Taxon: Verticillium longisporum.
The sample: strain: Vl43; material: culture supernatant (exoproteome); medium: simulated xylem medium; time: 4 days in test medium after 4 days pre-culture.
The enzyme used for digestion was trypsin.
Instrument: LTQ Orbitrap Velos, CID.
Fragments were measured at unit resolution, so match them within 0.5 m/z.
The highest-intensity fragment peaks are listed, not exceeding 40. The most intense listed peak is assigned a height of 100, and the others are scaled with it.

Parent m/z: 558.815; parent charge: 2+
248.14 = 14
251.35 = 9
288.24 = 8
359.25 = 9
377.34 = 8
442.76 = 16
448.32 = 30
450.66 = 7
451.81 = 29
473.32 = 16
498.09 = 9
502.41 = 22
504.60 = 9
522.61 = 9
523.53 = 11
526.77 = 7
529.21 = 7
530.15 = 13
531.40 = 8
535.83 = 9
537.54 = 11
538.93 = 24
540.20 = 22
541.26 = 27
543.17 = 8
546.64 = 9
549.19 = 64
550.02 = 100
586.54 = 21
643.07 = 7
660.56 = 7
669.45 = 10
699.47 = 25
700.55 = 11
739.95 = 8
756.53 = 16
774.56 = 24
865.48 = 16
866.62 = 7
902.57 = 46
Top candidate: ITQNVIAETK
Posterior probability: 0.99
Mods: none
Explained intensity: 44%
Measured neutral mass: 1115.615 Da
Order taken from the database: V5-I6, T9-K10
Assignments: 550.02 parent-H2O^2 | 902.57 y8 | 448.32 y4 | 451.81 y8^2 | 774.56 y7 | 502.41 y9^2 | 756.53 y7-H2O | 248.14 y2 | 669.45 b6 | 359.25 y3-H2O | 377.34 y3 | 660.56 y6